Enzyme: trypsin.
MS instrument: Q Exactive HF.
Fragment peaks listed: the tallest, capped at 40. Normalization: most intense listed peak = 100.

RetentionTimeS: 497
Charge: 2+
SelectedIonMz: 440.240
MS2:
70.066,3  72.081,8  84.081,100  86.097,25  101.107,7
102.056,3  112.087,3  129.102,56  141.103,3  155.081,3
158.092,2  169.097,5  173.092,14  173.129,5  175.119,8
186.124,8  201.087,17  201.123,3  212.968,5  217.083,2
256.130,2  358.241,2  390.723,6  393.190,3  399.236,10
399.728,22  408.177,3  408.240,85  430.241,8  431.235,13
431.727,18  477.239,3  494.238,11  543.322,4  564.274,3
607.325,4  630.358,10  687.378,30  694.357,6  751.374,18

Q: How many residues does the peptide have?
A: It contains 8 residues.

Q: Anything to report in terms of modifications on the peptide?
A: Yes; oxidation on M7.

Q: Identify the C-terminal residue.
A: Arginine, written R.

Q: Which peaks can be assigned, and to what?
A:
  175.119 y1+ +R
  393.190 y3+ +AM[Oxidation]
  494.238 y4+ +T
  607.325 y5+ +L
  694.357 y6+ +S
  751.374 y7+ +G
  186.124 b2+ +KG
  158.092 y1-NH3+
  430.241 y4-CH4SO+
  543.322 y5-CH4SO+
  630.358 y6-CH4SO+
  687.378 y7-CH4SO+
  169.097 b2-NH3+
  256.130 b3-NH3+
  101.107 a1+
  408.240 precursor-CH4SO++
  431.235 precursor-H2O++
  431.727 precursor-NH3++
  84.081 K-NH3 immonium
  86.097 L/I immonium
  112.087 R-NH3 immonium

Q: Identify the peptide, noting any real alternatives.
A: KGSLTAM[Oxidation]R - secure

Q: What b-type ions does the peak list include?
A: b2.